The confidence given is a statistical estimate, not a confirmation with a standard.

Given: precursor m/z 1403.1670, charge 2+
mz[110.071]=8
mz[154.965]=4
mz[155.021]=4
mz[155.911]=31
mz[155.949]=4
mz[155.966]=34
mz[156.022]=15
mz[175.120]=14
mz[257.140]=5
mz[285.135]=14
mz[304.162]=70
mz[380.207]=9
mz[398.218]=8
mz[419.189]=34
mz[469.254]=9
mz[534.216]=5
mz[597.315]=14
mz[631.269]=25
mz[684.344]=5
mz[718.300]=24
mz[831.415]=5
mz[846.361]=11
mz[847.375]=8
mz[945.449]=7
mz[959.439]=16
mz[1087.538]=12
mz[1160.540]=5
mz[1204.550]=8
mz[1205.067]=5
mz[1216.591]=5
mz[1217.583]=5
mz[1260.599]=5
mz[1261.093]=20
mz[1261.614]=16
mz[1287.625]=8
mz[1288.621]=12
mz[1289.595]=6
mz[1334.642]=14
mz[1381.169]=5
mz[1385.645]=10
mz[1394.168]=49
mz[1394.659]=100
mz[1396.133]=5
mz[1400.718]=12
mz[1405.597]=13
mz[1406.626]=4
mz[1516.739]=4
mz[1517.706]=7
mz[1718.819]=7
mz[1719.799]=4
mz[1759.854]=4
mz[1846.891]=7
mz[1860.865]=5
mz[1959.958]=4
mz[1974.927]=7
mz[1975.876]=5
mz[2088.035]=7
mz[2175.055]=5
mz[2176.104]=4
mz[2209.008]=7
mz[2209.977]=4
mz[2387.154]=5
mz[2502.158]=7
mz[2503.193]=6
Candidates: no reliable match
Observed mass: 2804.319 Da

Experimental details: Conditions of this sample: material: tempeh; extract: SDS lysate, S-Trap tryptic peptides. Digestion was done with trypsin. Acquisition: HCD on Orbitrap Exploris 480.